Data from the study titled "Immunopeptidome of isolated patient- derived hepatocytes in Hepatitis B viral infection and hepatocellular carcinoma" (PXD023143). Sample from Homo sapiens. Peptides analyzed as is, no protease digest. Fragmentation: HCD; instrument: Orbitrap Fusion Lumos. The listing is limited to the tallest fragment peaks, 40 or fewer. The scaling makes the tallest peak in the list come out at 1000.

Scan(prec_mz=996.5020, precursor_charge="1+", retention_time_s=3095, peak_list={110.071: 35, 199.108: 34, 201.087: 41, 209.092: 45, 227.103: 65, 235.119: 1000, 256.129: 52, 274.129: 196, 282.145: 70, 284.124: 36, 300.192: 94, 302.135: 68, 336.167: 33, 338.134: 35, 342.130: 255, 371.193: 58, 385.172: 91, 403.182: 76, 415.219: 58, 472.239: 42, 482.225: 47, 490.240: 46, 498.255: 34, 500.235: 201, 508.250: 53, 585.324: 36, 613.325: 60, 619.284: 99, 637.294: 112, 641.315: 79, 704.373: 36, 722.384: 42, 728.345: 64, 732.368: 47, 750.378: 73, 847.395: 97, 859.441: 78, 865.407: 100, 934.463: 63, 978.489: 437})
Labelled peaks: 859.441 y8, 235.119 b2 +HP, 336.167 b3 +T, 508.250 b5 +TA, 637.294 b6 +E, 750.378 b7 +I, 865.407 b8 +D, 490.240 b5-H2O, 619.284 b6-H2O, 732.368 b7-H2O, 847.395 b8-H2O, 722.384 a7, 978.489 p-H2O, 199.108 internal PT, 201.087 internal AE, 284.124 internal TAE-H2O, 302.135 internal TAE, 371.193 internal PTTA, 403.182 internal TTAE, 415.219 internal TAEI, 500.235 internal PTTAE, 110.071 H immonium
Peptide candidates: {"HPTTAEIDL": "99%"}
Modified residues: none | Formula: C43H69N11O16 | Theoretical neutral mass: 995.4924 Da | Mass error: +2.4 ppm | Intensity explained: 67% | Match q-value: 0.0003 | Measured neutral mass: 995.495 Da | Residues whose order the peaks leave open: T4-A5